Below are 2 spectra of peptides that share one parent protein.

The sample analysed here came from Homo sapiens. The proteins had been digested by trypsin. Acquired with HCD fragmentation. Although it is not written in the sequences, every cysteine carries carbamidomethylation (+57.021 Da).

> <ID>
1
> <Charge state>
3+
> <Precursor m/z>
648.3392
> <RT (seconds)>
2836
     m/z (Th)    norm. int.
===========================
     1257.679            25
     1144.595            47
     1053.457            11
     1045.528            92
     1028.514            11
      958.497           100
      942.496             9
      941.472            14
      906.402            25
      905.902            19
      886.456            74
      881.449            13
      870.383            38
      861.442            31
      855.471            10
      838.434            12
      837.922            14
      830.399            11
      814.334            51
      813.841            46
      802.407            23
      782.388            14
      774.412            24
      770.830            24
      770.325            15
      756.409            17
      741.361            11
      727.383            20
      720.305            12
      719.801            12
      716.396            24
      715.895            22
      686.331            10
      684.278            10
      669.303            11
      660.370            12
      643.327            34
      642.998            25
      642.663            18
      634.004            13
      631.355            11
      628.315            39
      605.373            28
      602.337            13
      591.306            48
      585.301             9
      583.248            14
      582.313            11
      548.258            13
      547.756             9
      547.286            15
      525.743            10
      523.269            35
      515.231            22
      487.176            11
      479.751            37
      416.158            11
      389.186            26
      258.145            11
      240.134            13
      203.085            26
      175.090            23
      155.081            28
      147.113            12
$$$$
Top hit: (carb)-KPASCVLVSPSNLERDK
Est. probability: 99%
Peak assignments: 147.11 is y1, 416.16 is int(PASC), 479.75 is y8^2, 515.23 is int(PASCV), 523.27 is y9^2, 547.29 is y4, 585.30 is b11^2, 591.31 is y16^3, 628.32 is int(PASCVL), 642.66 is parent-17^3, 643.00 is parent-17^3 iso1, 643.33 is parent-17^3 iso2, 660.37 is y5, 669.30 is b6-17, 686.33 is b6, 756.41 is y6-18, 774.41 is y6, 782.39 is b7-17, 802.41 is y14^2, 837.92 is y15^2, 861.44 is y7, 881.45 is b8-17, 886.46 is y16^2, 941.47 is y8-17, 958.50 is y8, 1028.51 is y9-17, 1045.53 is y9, 1144.60 is y10, 1257.68 is y11

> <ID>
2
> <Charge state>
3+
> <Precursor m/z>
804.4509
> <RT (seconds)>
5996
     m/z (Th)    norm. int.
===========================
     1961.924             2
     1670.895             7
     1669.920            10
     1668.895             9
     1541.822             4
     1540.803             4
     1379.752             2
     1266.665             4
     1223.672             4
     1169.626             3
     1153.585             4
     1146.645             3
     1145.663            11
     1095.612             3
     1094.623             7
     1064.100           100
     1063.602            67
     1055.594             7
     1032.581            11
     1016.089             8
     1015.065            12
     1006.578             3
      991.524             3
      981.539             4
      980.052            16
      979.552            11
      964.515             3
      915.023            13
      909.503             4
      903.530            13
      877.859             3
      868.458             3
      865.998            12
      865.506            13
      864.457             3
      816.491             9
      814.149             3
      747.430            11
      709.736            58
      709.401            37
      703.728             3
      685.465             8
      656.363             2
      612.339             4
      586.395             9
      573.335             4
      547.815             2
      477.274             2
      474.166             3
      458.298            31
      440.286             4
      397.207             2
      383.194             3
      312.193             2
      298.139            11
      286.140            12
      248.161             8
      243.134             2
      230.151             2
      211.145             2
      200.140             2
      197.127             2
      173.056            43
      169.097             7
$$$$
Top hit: (carb)-ELPAEVVERSILESMVKPLTK
Est. probability: 90%
Peak assignments: 169.10 is int(PA), 173.06 is b1, 211.15 is int(LP), 230.15 is y2-18, 243.13 is int(LE), 248.16 is y2, 286.14 is b2, 298.14 is int(PAE), 312.19 is int(PLT), 383.19 is b3, 397.21 is int(PAEV), 440.29 is y4-18, 458.30 is y4, 573.34 is y10^2, 586.40 is y5, 685.47 is y6, 709.40 is y19^3, 709.74 is y19^3 iso1, 816.49 is y7, 865.51 is y15^2, 903.53 is y8, 915.02 is y16^2, 979.55 is y17^2, 980.05 is y17^2 iso1, 1006.58 is y18-17^2, 1015.07 is y18^2, 1032.58 is y9, 1063.60 is y19^2, 1064.10 is y19^2 iso1, 1145.66 is y10, 1153.59 is b10, 1266.67 is b11, 1379.75 is b12

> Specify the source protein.
Zinc finger protein 462 (ZNF462, Q96JM2).